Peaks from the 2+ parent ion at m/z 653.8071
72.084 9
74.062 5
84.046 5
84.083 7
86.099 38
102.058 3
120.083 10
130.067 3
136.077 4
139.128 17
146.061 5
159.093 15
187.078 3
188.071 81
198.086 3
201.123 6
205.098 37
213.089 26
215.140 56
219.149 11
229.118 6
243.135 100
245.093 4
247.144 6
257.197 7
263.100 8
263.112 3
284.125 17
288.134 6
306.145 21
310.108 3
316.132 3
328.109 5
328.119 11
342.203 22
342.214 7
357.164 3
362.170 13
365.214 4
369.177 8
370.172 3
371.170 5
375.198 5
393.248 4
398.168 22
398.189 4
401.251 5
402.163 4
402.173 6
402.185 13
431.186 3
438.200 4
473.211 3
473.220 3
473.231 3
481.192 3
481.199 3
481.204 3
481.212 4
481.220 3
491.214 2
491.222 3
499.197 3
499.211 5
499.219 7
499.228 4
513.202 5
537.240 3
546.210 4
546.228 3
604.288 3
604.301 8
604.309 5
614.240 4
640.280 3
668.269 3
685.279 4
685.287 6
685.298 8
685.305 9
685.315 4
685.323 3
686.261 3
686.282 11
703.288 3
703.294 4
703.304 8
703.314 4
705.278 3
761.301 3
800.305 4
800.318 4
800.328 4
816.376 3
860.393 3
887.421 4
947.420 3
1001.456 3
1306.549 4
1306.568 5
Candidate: IEVFDPDANTW (near certain)
Elemental formula: C60H83N13O20; Theoretical neutral mass: 1305.5877 Da; Intensity explained: 56%; Cleavages seen: 7 of 10; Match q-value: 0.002; From protein: Kelch-like protein 20 (KLHL20, Q9Y2M5); Residues: 571-581; Residues the ladder does not order: I1-E2, F4-D5, P6-D7
Marked peaks: y1+ +W 205.098, y2+ +T 306.145, y4+ +AN 491.222, y6+ +PD 703.304, b2+ +IE 243.135, b3+ +V 342.203, b5+ +FD 604.301, b7+ +PD 816.376, b8+ +A 887.421, b9+ +N 1001.456, y2-H2O+ 288.134, y3-H2O+ 402.173, y4-H2O+ 473.211, y6-H2O+ 685.298, y6-NH3+ 686.282, y7-H2O+ 800.318, a2+ 215.140, internal EV-CO 201.123, internal DP 213.089, internal VF-CO 219.149, internal EV 229.118, internal VF 247.144, internal PDA 284.125, internal VFD 362.170, internal PDAN 398.168, internal DANT 402.163, internal EVFD 491.214, internal PDANT 499.219, imm(E-H2O) 84.046, imm(L/I) 86.099, imm(F) 120.083, imm(W) 159.093

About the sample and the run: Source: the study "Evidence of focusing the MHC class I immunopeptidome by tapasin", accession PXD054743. organism=Homo sapiens. The study asks whether the peptide-editing chaperone tapasin focuses the MHC class I peptide repertoire toward high-affinity ligands. MHC class I peptides were eluted from 721.220 cells engineered to express tapasin and one of three closely related allomorphs: HLA-B*44:02 (tapasin dependent), HLA-B*44:05 (tapasin independent) or HLA-B*44:05 W147A (tapasin dependent). The peptides of each line were fractionated into pools and analysed by mass spectrometry. Sample conditions: strain: LCL 721.220; material: B-lymphoblast cell line; genotype: HLA-B*44:02 with tapasin; extract: MHC class I immunoaffinity purified peptides, acid eluted; fraction: 5. No protease was added before measurement. The peptides were measured on TripleTOF 5600.